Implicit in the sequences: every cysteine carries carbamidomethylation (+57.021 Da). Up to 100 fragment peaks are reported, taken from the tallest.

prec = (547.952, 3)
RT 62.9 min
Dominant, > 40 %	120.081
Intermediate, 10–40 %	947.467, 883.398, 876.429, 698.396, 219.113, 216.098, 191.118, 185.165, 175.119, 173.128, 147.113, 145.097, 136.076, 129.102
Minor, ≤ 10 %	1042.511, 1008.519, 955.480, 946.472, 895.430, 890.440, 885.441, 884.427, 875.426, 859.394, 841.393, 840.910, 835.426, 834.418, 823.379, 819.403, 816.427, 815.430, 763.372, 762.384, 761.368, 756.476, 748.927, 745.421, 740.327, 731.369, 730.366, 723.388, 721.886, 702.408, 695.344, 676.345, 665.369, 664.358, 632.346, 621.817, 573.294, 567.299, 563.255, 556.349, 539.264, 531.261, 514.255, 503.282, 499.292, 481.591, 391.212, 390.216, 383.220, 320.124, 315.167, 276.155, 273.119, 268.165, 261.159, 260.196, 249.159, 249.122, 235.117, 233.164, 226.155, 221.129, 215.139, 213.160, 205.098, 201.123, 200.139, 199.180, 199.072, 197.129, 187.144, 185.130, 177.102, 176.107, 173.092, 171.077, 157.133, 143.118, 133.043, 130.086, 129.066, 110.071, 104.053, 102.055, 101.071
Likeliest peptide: TNVLTASAGEAIMAHR, good, 90%
Mods: none | Calculated mass: 1640.8304 Da | Backbone bonds with an ion: 8 of 15 | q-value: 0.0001 | Order not fixed by the main ion series: T1-N2, L4-A6, A8-G9, E10-I12, A14-H15
Ions assigned: 175.119 y1, 383.220 y3, 514.255 y4, 955.480 y9, 1042.511 y10, 216.098 b2, 315.167 b3, 815.430 b9, 249.122 y4-17(2+), 762.384 y15-17(2+), 199.072 b2-17, 102.055 imm E, 104.053 imm M, 110.071 imm H

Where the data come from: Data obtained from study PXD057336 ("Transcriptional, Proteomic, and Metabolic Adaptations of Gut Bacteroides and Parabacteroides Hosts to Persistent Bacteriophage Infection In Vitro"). Proteins were subjected to digestion with trypsin. Note that the data were acquired on Orbitrap Exploris 480 with HCD fragmentation.